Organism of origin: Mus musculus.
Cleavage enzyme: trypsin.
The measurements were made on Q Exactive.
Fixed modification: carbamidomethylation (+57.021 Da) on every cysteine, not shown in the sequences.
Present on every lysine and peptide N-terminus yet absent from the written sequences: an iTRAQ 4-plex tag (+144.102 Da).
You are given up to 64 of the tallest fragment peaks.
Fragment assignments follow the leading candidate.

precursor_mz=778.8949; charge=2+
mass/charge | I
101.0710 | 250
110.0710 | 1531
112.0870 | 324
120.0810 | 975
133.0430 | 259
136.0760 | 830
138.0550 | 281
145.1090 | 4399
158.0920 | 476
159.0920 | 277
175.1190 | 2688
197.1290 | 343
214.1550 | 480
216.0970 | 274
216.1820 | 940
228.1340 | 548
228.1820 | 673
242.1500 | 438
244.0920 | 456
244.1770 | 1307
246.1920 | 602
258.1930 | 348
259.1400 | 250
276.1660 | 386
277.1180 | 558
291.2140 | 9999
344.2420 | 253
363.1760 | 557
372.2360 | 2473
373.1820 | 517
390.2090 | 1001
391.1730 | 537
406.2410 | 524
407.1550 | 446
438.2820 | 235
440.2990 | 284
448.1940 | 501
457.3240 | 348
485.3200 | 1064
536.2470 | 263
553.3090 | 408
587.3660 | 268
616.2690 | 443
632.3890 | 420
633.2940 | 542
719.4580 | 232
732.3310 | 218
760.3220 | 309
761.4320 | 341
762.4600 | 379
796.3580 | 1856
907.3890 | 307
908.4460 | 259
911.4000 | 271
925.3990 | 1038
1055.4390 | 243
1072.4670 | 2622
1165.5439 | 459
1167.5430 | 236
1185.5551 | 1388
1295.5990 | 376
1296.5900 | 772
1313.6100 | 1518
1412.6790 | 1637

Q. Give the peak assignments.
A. y1 175.1190; y2 276.1660; y3 390.2090; y5 633.2940; y6 796.3580; y7 925.3990; y8 1072.4670; y9 1185.5551; y10 1313.6100; b1 244.1770; b2 372.2360; b3 485.3200; b4 632.3890; b5 761.4320; y1-NH3 158.0920; y2-NH3 259.1400; y3-NH3 373.1820; y5-NH3 616.2690; y7-H2O 907.3890; y8-NH3 1055.4390; y9-H2O 1167.5430; y10-H2O 1295.5990; y10-NH3 1296.5900; a1 216.1820; a2 344.2420; a3 457.3240; internal QI-CO 214.1550; internal NT 216.0970; internal QI 242.1500; internal NE 244.0920; internal FE 277.1180; internal EYN 407.1550; immonium Q 101.0710; immonium R-NH3 112.0870; immonium F 120.0810; immonium Y 136.0760; cleaved tag 145.1090

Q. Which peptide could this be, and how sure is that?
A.
1) VQIFEYNENTR	99%